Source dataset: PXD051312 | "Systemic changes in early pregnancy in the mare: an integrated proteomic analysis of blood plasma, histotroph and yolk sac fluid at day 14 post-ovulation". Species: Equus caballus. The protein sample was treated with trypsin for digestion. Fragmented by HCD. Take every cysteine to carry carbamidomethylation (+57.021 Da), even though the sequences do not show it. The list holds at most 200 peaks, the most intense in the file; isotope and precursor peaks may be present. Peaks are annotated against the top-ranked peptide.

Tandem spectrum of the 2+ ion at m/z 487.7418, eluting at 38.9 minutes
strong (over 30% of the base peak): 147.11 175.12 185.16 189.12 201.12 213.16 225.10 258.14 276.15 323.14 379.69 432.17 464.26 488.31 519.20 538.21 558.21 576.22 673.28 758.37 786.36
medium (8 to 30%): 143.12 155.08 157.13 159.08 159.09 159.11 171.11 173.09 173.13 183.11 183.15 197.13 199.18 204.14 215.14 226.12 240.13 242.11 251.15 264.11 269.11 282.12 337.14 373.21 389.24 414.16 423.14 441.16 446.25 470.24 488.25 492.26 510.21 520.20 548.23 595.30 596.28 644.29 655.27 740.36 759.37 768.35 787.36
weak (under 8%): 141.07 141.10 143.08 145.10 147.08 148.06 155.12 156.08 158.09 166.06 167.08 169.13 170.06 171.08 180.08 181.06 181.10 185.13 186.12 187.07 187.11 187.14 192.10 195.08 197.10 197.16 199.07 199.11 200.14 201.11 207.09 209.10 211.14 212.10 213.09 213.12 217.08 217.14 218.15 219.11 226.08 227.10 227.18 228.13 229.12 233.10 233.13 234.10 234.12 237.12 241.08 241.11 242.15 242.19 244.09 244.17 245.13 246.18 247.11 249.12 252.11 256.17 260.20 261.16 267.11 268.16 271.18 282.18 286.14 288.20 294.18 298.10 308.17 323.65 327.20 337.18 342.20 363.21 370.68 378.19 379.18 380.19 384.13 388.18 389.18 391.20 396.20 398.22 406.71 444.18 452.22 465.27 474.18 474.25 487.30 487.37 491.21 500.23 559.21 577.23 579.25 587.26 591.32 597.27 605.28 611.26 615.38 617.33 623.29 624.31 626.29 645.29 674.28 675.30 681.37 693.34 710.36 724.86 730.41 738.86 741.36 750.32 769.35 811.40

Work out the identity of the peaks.
189.12: y2; 811.40: y8; 432.17: b3; 519.20: b4; 576.22: b5; 673.28: b6; 337.14: b6++; 786.36: b7; 171.11: y2-H2O; 414.16: b3-H2O; 558.21: b5-H2O; 655.27: b6-H2O; 768.35: b7-H2O; 491.21: a4; 548.23: a5; 758.37: a7; 242.11: internal-SGP; 264.11: internal-HSG-H2O; 268.16: internal-GPI; 282.12: internal-HSG; 520.20: b4 isotope; 559.21: b5-H2O isotope; 577.23: b5 isotope; 674.28: b6 isotope; 759.37: a7 isotope; 787.36: b7 isotope

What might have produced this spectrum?
YMHSGPIVA (very likely)

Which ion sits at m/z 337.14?
m/z 337.14 corresponds to b6++, i.e. the first 6 residues (YMHSGP), charge 2+.

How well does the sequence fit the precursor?
Computed m/z 487.7418, giving -0.1 ppm error.